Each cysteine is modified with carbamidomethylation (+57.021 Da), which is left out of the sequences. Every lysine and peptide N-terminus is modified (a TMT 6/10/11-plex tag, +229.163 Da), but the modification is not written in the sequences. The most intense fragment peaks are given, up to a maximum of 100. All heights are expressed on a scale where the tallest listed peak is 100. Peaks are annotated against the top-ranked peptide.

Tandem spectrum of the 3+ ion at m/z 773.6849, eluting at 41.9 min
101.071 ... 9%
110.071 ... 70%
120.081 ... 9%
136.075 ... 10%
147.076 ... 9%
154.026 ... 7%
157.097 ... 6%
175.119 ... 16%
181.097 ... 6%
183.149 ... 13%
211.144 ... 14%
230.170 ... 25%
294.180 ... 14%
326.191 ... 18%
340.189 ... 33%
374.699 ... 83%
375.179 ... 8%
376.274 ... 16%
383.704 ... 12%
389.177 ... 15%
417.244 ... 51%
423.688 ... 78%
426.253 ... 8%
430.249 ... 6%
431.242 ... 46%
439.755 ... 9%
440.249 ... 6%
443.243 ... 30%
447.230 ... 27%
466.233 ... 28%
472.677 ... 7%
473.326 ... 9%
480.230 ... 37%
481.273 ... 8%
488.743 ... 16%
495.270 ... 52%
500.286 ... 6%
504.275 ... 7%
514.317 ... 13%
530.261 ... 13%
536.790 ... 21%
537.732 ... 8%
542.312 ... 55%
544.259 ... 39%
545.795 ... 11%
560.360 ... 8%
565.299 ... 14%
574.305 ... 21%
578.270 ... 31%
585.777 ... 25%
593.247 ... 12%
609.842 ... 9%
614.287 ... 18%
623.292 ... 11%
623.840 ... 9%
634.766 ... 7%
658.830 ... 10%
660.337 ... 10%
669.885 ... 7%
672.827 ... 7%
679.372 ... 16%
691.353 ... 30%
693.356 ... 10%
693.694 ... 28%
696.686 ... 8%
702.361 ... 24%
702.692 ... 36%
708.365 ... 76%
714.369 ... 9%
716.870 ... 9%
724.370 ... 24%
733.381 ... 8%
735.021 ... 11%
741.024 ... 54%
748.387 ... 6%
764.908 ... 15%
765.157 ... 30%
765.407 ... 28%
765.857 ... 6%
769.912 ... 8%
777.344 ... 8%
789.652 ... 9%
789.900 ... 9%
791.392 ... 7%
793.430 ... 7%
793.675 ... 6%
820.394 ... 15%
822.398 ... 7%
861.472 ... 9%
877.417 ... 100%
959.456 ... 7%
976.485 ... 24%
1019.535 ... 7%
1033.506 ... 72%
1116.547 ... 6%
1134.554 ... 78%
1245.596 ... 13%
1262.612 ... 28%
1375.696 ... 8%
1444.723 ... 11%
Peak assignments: Q immonium (101.071), H immonium (110.071), int GV (157.097), y1 (175.119), whole tag (230.170), b5-H3PO4++ (340.189), b5++ (389.177), b6-H3PO4++ (423.688), b3-H3PO4 (443.243), y4 (447.230), b6++ (472.677), b7-H3PO4++ (480.230), y9++ (488.743), b4-H3PO4 (542.312), b8-H3PO4++ (544.259), y5 (578.270), b8++ (593.247), b10-H3PO4++ (623.292), b9-H2O++ (634.766), b11-H3PO4++ (672.827), b5-H3PO4 (679.372), y6 (691.353), precursor-H3PO4+++ (741.024), b13-H3PO4++ (765.857), b5 (777.344), y15-H3PO4++ (791.392), y7 (820.394), b14-H3PO4++ (822.398), y8 (877.417), b7-H3PO4 (959.456), y9 (976.485), y10 (1033.506), y11-H2O (1116.547), y11 (1134.554), y12 (1262.612), y13 (1375.696), y14-H3PO4 (1444.723)
Peptide call: S[Phospho]GSVHS[Phospho]LQTGVGELMGNTR
Posterior probability: 55%
Not ruled out: SGS[Phospho]VHS[Phospho]LQTGVGELMGNTR 45%
Protein: Phospholipase (pld1a, B0V1J1); Residues: 572-590; Organism: Danio rerio

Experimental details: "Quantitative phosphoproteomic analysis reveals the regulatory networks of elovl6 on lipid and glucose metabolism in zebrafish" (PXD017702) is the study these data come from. Species: Danio rerio. Sample conditions: material: liver; extract: IMAC phosphopeptide enrichment; tmt mix: wild type and elovl6 knockout livers. The digest was prepared with trypsin. Fragmentation was carried out by HCD, with Q Exactive Plus as the instrument.